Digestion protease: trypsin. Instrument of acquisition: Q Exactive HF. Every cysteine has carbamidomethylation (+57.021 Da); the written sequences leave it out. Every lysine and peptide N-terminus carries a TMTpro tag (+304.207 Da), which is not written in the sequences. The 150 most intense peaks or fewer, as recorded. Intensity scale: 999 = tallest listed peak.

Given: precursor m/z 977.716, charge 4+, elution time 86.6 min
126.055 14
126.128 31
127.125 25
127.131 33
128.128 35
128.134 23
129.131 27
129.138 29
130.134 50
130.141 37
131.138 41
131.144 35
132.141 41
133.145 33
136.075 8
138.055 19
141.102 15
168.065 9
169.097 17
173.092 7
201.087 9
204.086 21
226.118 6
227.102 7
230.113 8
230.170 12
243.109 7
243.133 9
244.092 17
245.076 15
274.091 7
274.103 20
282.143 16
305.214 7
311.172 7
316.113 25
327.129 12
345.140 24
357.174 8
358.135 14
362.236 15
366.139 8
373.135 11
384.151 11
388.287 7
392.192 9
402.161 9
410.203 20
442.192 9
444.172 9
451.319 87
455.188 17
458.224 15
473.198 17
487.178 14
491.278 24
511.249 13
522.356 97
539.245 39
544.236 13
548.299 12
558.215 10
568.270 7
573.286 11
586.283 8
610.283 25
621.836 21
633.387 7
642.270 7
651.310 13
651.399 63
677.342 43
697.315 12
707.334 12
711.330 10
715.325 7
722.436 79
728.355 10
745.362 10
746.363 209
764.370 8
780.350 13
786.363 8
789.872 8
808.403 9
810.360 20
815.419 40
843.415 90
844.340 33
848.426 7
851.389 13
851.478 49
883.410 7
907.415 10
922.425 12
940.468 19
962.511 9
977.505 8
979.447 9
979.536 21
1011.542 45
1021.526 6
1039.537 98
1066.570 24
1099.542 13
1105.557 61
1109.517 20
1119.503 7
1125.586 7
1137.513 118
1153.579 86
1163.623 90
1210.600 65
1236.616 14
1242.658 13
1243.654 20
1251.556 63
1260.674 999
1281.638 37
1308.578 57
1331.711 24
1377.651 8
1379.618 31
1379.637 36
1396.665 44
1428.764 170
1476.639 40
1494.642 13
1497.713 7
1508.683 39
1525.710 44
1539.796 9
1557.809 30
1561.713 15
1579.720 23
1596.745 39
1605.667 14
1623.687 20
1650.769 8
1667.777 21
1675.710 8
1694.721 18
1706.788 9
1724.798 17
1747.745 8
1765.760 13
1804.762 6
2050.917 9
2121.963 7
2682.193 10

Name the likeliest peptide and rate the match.
1. GEGES(ph)PPVNGADEAAGATGDAIEPAPPSQEAEAK 0.99

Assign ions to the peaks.
126.128: reporter ion, 127.125: reporter ion, 127.131: reporter ion, 128.128: reporter ion, 128.134: reporter ion, 129.131: reporter ion, 129.138: reporter ion, 130.134: reporter ion, 130.141: reporter ion, 131.138: reporter ion, 131.144: reporter ion, 132.141: reporter ion, 133.145: reporter ion, 141.102: int(PA-CO), 169.097: int(PA), 173.092: int(AT), 201.087: int(EA), 227.102: int(EP), 230.113: int(GAT), 243.109: int(NGA), 243.133: int(IE), 244.092: int(GAD), 245.076: int(DE), 274.103: int(TGD), 282.143: int(PPS), 305.214: whole tag, 311.172: int(PVN), 316.113: int(EGE), 327.129: int(SQE-H2O), 345.140: int(SQE), 357.174: int(GDAI), 358.135: int(NGAD), 362.236: b1, 373.135: int(GADE), 410.203: int(PPSQ), 442.192: int(PSQE), 451.319: y1, 491.278: b2, 522.356: y2, 539.245: int(PPSQE), 548.299: b3, 610.283: int(PPSQEA), 621.836: y9-H2O^2, 633.387: y3-H2O, 642.270: int(PSQEAE), 651.399: y3, 677.342: b4, 722.436: y4, 746.363: b5-H3PO4, 843.415: b6-H3PO4, 844.340: b5, 851.478: y5, 940.468: b7-H3PO4, 962.511: y6-NH3, 979.536: y6, 1039.537: b8-H3PO4, 1066.570: y7, 1109.517: a8, 1119.503: b8-H2O, 1137.513: b8, 1153.579: b9-H3PO4, 1163.623: y8, 1210.600: b10-H3PO4, 1242.658: y9-H2O, 1243.654: y9-NH3, 1251.556: b9, 1260.674: y9, 1281.638: b11-H3PO4, 1308.578: b10, 1331.711: y10, 1377.651: y26-NH3^2, 1379.618: b11, 1396.665: b12-H3PO4, 1428.764: y11, 1476.639: b12-H2O, 1494.642: b12, 1525.710: b13-H3PO4, 1539.796: y12-H2O, 1557.809: y12, 1596.745: b14-H3PO4, 1605.667: b13-H2O, 1623.687: b13, 1667.777: b15-H3PO4, 1694.721: b14, 1724.798: b16-H3PO4, 1747.745: b15-H2O, 1765.760: b15, 1804.762: b16-H2O